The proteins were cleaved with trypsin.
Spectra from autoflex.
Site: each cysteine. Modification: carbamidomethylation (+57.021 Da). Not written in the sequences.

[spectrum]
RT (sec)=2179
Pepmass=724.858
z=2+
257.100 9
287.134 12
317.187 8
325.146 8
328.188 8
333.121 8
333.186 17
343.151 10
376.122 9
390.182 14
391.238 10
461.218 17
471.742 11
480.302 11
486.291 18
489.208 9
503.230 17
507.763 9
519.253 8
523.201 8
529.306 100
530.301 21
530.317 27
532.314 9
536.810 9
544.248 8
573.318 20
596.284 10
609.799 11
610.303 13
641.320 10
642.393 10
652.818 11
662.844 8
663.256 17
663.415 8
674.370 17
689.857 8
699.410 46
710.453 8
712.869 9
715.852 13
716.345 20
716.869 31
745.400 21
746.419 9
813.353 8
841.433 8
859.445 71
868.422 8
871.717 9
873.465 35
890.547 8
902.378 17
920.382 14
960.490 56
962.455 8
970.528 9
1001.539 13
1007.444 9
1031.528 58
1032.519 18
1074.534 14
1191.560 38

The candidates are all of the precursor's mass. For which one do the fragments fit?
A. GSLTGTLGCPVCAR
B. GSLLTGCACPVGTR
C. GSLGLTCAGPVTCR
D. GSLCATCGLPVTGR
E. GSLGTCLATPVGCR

D fits best. In terms of matched b and y ions, the counts are 3 for A, 6 for B, 4 for C, 12 for D and 4 for E.

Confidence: secure
Assignments: 529.306 = y5, 859.445 = y8, 1031.528 = y10, 960.490 = y9, 699.410 = y7, 1191.560 = y11, 716.345 = p-NH3^2, 461.218 = a5, 902.378 = b9-H2O, 333.186 = y3, 920.382 = b9, 715.852 = p-H2O^2, 652.818 = y12^2, 471.742 = y9-H2O^2, 642.393 = y6, 596.284 = y11^2, 507.763 = y10-NH3^2, 489.208 = b5, 841.433 = y8-H2O, 333.121 = CAT internal